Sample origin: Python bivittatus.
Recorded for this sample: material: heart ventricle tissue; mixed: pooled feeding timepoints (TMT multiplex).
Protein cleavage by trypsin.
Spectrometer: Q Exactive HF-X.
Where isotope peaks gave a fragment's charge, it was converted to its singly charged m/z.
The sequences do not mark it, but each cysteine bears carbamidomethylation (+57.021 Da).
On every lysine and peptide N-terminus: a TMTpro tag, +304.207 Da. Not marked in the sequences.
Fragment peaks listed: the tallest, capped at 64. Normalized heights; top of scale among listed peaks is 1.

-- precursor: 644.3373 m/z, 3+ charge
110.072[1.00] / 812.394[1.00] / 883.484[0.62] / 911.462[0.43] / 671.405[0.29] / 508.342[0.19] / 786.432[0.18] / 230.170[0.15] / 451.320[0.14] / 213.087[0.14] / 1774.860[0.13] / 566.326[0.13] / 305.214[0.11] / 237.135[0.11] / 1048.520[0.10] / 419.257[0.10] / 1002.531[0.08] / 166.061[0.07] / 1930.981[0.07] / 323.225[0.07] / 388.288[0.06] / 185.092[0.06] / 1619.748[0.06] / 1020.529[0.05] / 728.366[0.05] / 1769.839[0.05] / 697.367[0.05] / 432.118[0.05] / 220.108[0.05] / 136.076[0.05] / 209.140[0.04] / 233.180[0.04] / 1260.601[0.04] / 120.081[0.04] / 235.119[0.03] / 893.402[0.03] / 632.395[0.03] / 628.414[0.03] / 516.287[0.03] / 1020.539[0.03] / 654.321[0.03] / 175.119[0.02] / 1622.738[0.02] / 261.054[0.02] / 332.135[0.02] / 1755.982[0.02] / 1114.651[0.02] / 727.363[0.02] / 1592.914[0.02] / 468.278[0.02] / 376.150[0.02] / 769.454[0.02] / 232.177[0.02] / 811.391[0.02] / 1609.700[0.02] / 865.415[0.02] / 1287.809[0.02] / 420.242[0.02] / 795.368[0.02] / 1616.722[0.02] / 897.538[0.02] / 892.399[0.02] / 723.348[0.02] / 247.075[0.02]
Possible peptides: {"NFMDVHPDYGK": "99%"}
Explained intensity: 78%
Protein match: Catalase (CAT, A0A9F2WGG4)
Protein's organism: Python bivittatus
Neutral mass: 1929.990 Da
Order taken from the database: none
Assigned peaks:
mz,ion
451.320,y1
508.342,y2
671.405,y3
786.432,y4
883.484,y5
1020.539,y6
419.257,b1
566.326,b2
697.367,b3
812.394,b4
911.462,b5
1048.520,b6
1260.601,b8
1002.531,y6-H2O
795.368,b4-NH3
1020.529,a6
185.092,internal PD-CO
209.140,internal VH-CO
213.087,internal PD
235.119,internal HP
237.135,internal VH
247.075,internal MD
376.150,internal PDY
110.072,Imm-H
120.081,Imm-F
136.076,Imm-Y
305.214,tag ion